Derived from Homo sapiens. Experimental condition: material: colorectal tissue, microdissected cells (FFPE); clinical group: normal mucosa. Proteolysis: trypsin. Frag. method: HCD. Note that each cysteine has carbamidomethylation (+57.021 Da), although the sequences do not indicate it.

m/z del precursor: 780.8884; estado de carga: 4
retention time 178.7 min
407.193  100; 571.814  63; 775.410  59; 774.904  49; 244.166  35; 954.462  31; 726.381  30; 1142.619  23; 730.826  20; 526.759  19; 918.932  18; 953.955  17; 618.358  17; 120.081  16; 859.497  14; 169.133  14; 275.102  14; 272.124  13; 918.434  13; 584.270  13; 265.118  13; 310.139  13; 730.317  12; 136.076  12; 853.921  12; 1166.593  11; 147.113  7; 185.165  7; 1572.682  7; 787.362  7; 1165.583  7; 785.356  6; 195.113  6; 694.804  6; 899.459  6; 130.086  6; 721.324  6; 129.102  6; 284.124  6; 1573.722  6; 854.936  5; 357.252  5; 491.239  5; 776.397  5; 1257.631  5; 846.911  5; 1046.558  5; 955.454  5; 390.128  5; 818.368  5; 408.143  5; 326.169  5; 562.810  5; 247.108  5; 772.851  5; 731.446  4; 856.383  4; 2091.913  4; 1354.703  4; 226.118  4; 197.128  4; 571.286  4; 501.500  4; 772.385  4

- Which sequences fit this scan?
  1. EYDPVEARQGQDAIPPPDPGEQIFNLPK: secure

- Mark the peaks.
  147.113 y1 +K | 244.166 y2 +P | 357.252 y3 +L | 618.358 y5 +FN | 731.446 y6 +I | 859.497 y7 +Q | 1142.619 y10 +PGE | 571.814 y10^2 | 1257.631 y11 +D | 1354.703 y12 +P | 726.381 y13^2 +P | 774.904 y14^2 +P | 408.143 b3 +EYD | 694.804 b12^2 | 730.317 b13^2 +A | 129.102 y1-18 | 130.086 y1-17 | 562.810 y10-18^2 | 275.102 b2-18 | 390.128 b3-18 | 721.324 b13-18^2 | 265.118 a2 | 776.397 parent-18^4 | 169.133 int PV-28 | 195.113 int PP | 197.128 int PV | 284.124 int PGE | 310.139 int PPD | 326.169 int PVE | 407.193 int PPPD | 120.081 immonium F | 136.076 immonium Y | 775.410 y14^2 isotope